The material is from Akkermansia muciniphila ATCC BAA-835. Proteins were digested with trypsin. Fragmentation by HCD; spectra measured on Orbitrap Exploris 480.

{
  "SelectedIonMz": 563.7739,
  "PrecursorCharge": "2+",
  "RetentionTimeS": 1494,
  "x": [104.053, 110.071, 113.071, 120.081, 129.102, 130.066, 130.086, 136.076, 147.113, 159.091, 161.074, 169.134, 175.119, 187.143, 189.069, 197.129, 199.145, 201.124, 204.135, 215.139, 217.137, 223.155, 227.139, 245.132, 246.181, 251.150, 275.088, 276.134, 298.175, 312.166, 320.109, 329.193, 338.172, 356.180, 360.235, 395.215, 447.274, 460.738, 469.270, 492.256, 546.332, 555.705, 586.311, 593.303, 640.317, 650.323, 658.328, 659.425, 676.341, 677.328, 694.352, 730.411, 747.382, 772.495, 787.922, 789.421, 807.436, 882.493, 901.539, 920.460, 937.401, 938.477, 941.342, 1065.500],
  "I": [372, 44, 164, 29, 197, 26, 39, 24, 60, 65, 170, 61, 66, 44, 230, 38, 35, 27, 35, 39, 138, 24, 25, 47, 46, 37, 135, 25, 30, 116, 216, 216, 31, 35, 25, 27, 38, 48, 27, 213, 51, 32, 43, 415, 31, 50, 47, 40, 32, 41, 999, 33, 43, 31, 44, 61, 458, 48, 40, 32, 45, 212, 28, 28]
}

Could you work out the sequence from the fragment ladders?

For the precursor at m/z 563.7739 in charge state 2+, the neutral mass is 1125.533 Da.

Take water plus a proton (19.018) as the start and read the y series from the C-terminus:
y1 175.119: +156.101 = R
y3 329.193: +154.074 = possibly G + P
y4 492.256: +163.063 = Y
y5 593.303: +101.047 = T
y6 694.352: +101.049 = T
y7 807.436: +113.084 = L/I
y8 938.477: +131.041 = M
How far from the last y ion to MH+? 188.06 = possibly G + M, or S + T

Reading from the N-terminal end, the b series starts at a proton (1.007):
b2 189.069: +188.062 = possibly G + M, or S + T
b3 320.109: +131.040 = M

Combined: [188.062 Da]MLTTY[154.074 Da]R. These steps give only the mass of each gap. Read L as L or I.

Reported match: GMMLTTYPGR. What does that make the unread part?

Gap 188.062 -> GM (188.062)
Gap 154.074 -> PG (154.074)
Total: 1125.531 Da calculated, 1125.533 Da from the precursor.

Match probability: 99%
Explained peaks: 104.053 = Imm-M; 136.076 = Imm-Y; 161.074 = a2; 175.119 = y1; 187.143 = int(LT-CO); 189.069 = b2; 197.129 = int(LT-H2O); 215.139 = int(LT); 217.137 = int(ML-CO); 245.132 = int(ML); 312.166 = y3-NH3; 320.109 = b3; 329.193 = y3; 395.215 = y7-H2O++; 460.738 = y8-H2O++; 492.256 = y4; 593.303 = y5; 676.341 = y6-H2O; 677.328 = y6-NH3; 694.352 = y6; 789.421 = y7-H2O; 807.436 = y7; 920.460 = y8-H2O; 938.477 = y8